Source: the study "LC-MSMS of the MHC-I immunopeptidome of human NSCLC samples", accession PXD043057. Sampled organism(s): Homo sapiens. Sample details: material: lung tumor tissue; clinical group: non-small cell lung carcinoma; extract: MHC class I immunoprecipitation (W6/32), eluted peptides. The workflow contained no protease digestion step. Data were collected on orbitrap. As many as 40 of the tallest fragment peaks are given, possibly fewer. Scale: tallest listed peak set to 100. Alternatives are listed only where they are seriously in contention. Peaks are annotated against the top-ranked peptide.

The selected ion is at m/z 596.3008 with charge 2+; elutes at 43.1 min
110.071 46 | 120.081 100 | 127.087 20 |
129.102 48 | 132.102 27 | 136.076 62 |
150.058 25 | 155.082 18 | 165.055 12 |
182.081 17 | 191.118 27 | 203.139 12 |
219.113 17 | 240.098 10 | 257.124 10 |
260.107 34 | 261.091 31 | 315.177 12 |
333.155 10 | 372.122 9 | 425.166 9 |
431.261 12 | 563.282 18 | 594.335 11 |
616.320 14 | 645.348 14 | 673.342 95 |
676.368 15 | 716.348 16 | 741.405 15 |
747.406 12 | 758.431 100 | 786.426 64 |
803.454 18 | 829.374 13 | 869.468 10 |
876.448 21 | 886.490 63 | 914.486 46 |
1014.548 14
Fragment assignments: y1 +M = 150.058; b5 = 616.320; b6 +G = 673.342; b7 +L = 786.426; b8 +Q = 914.486; y2-18 = 260.107; y2-17 = 261.091; a6 = 645.348; a7 = 758.431; a8 = 886.490; imm F = 120.081
Ranking:
  RPFSQGLQQM (99%)
Modifications: none
Backbone bonds with an ion: 5 of 9
From protein: Mitochondrial inner membrane m-AAA protease component paraplegin (SPG7, Q9UQ90)
Species: Homo sapiens
Order not shown by the fragments: R1-Q5
Apparently also in the isolation window: FASKEIAENAL [z=2] - y1 = 132.102; y2 = 203.139; b2 = 219.113; b5 = 563.282; b6 = 676.368; b7 = 747.406; b8 = 876.448